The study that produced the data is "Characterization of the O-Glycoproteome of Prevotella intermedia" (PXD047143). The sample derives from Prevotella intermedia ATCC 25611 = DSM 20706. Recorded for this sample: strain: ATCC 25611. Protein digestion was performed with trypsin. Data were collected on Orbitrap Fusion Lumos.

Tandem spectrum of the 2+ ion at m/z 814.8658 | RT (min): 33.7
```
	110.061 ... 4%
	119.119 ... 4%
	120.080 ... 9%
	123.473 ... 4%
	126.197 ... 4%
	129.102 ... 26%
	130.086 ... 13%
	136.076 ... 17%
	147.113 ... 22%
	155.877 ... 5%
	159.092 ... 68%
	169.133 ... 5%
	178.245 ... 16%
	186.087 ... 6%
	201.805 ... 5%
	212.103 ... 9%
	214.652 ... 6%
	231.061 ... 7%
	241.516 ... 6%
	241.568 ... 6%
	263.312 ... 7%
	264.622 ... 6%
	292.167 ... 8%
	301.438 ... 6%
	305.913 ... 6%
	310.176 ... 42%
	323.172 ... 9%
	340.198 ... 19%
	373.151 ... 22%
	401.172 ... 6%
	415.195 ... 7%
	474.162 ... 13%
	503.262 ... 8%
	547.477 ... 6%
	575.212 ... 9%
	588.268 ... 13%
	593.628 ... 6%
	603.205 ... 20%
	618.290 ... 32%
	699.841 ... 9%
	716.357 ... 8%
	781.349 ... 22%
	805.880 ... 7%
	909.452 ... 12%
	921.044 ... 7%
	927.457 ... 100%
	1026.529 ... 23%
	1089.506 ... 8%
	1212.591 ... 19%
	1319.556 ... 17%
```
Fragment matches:
927.457 y7
159.092 immonium W
310.176 y2
618.290 internal PNKYD
129.102 y1-H2O
1026.529 y8
781.349 internal PNKYDY
147.113 y1
373.151 internal WGE
603.205 b5
1212.591 y10
340.198 internal PNK
1319.556 b11
136.076 immonium Y
588.268 y4
130.086 y1-NH3
474.162 b4
909.452 y7-H2O
575.212 a5
212.103 internal PN
699.841 y11^2
503.262 internal PNKY
292.167 y2-H2O
716.357 y5
231.061 b2
Possible peptides:
1. N[Deamidated]DWGEVPNKYDYK, 98%
Modified residues: deamidation on N1 | Chemical formula: C74H101N17O25 | Matched intensity: 78% | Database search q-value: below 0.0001 | Order not fixed by the main ion series: N1-D2, P7-N8, Y10-D11